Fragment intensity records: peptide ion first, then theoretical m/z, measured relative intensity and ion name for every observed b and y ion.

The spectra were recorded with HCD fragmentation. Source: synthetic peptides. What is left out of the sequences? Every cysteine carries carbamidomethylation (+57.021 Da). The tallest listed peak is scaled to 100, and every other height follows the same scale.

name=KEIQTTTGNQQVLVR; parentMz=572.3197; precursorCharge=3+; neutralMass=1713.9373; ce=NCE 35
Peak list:
175.119,45 <y1>
194.139,2 <y3 2+>
250.147,2 <b4 2+>
258.145,6 <b2>
274.187,29 <y2>
371.229,19 <b3>
387.271,94 <y3>
486.340,100 <y4>
487.251,3 <b9 2+>
499.287,16 <b4>
551.280,11 <b10 2+>
600.335,12 <b5>
614.398,73 <y5>
701.383,9 <b6>
742.457,20 <y6>
802.430,8 <b7>
856.500,8 <y7>
859.452,13 <b8>
913.521,17 <y8>
973.495,12 <b9>
1014.569,7 <y9>
1101.553,4 <b10>
$$$$

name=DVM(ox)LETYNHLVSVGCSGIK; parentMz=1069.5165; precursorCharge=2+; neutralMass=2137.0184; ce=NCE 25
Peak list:
362.138,39 <b3>
604.265,21 <b5>
621.302,81 <y6>
705.312,16 <b6>
767.888,17 <y14 2+>
807.403,100 <y8>
906.471,46 <y9>
962.469,49 <y17 2+>
1012.003,52 <y18 2+>
1019.555,23 <y10>
1232.562,24 <b10>
1270.657,25 <y12>
1331.630,83 <b11>
1433.721,22 <y13>
1517.730,24 <b13>
1534.768,48 <y14>
$$$$

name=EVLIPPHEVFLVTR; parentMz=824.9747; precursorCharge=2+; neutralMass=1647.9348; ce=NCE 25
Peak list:
175.119,1 <y1>
229.118,9 <b2>
342.202,38 <b3>
455.286,11 <b4>
500.782,3 <y8 2+>
549.309,2 <y9 2+>
552.339,1 <b5>
597.835,100 <y10 2+>
654.377,5 <y11 2+>
710.919,2 <y12 2+>
734.456,1 <y6>
760.453,1 <y13 2+>
863.499,1 <y7>
1000.557,1 <y8>
1097.610,6 <y9>
1194.663,78 <y10>
1307.747,2 <y11>
1420.831,1 <y12>
$$$$

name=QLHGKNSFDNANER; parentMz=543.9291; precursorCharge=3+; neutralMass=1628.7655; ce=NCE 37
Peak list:
175.119,33 <y1>
242.150,5 <b2>
282.666,1 <b5 2+>
304.162,11 <y2>
379.209,7 <b3>
418.204,40 <y3>
433.194,1 <y7 2+>
436.230,6 <b4>
456.738,1 <b8 2+>
489.242,66 <y4>
514.251,1 <b9 2+>
564.325,2 <b5>
597.779,5 <y10 2+>
603.284,100 <y5>
626.289,14 <y11 2+>
678.368,2 <b6>
694.819,29 <y12 2+>
718.311,92 <y6>
765.400,2 <b7>
865.380,22 <y7>
952.412,22 <y8>
1066.455,16 <y9>
1194.550,4 <y10>
1251.571,7 <y11>
$$$$

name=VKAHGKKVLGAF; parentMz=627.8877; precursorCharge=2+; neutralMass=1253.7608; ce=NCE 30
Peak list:
166.086,18 <y1>
228.171,24 <b2>
237.123,13 <y2>
294.145,8 <y3>
299.208,10 <b3>
407.229,8 <y4>
436.267,18 <b4>
478.787,26 <y9 2+>
481.319,43 <b9 2+>
509.830,23 <b10 2+>
514.306,54 <y10 2+>
545.348,100 <b11 2+>
578.353,30 <y11 2+>
621.383,9 <b6>
634.392,6 <y6>
819.509,24 <y8>
848.547,11 <b8>
956.568,26 <y9>
961.631,12 <b9>
1027.605,29 <y10>
$$$$

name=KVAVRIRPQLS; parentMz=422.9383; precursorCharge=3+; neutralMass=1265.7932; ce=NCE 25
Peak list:
106.050,2 <y1>
219.134,1 <y2>
228.171,1 <b2>
277.692,1 <b5 2+>
444.245,1 <y4>
460.811,1 <b8 2+>
484.804,2 <y8 2+>
520.322,52 <y9 2+>
524.841,1 <b9 2+>
569.856,100 <y10 2+>
581.383,2 <b10 2+>
713.430,1 <y6>
$$$$

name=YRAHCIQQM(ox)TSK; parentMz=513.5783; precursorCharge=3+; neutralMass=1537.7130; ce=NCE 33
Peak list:
147.113,29 <y1>
234.145,16 <y2>
344.653,100 <b5 2+>
401.195,31 <b6 2+>
465.224,19 <b7 2+>
528.268,59 <b4>
610.282,31 <y10 2+>
610.286,31 <y5>
688.298,19 <b5>
738.345,20 <y6>
801.382,16 <b6>
$$$$

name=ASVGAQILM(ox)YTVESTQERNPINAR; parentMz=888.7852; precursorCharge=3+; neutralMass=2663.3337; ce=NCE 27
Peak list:
159.076,3 <b2>
175.119,3 <y1>
315.166,4 <b4>
514.262,2 <b6>
570.336,2 <y5>
627.346,4 <b7>
643.334,5 <y11 2+>
707.855,7 <y12 2+>
757.390,6 <y13 2+>
807.913,6 <y14 2+>
887.466,3 <b9>
889.445,100 <y15 2+>
962.963,16 <y16 2+>
1019.505,37 <y17 2+>
1076.047,26 <y18 2+>
1140.076,16 <y19 2+>
1175.595,6 <y20 2+>
1204.105,10 <y21 2+>
1253.640,2 <y22 2+>
$$$$

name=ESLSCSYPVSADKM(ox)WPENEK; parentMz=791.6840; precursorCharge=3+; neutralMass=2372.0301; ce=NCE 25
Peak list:
147.113,2 <y1>
217.082,15 <b2>
330.166,6 <b3>
390.198,3 <y3>
417.198,5 <b4>
539.255,4 <y8 2+>
596.769,3 <y9 2+>
616.294,19 <y5>
632.287,3 <y10 2+>
675.803,13 <y11 2+>
725.338,4 <y12 2+>
773.864,95 <y13 2+>
786.339,10 <b14 2+>
802.373,5 <y6>
855.396,39 <y14 2+>
898.912,83 <y15 2+>
978.927,56 <y16 2+>
1022.443,100 <y17 2+>
1023.445,68 <b9>
1078.985,18 <y18 2+>
1122.501,5 <y19 2+>
$$$$

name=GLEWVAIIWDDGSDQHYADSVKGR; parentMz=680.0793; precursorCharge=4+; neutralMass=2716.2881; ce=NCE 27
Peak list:
171.113,30 <b2>
175.119,2 <y1>
232.140,2 <y2>
273.672,2 <y5 2+>
300.155,17 <b3>
360.235,2 <y3>
473.892,2 <y13 3+>
486.235,19 <b4>
512.234,2 <y14 3+>
516.765,2 <y9 2+>
546.336,5 <y5>
550.577,8 <y15 3+>
580.794,4 <y10 2+>
585.303,15 <b5>
612.603,34 <y16 3+>
638.307,6 <y11 2+>
650.298,43 <y17 3+>
656.340,11 <b6>
661.363,4 <y6>
681.823,3 <y12 2+>
687.992,11 <y18 3+>
710.334,19 <y13 2+>
711.671,10 <y19 3+>
732.400,4 <y7>
744.694,6 <y20 3+>
767.848,24 <y14 2+>
769.424,11 <b7>
806.721,8 <y21 3+>
825.361,68 <y15 2+>
882.508,4 <b8>
895.463,3 <y8>
918.401,100 <y16 2+>
974.943,39 <y17 2+>
1031.485,9 <y18 2+>
1067.003,17 <y19 2+>
1116.538,3 <y20 2+>
$$$$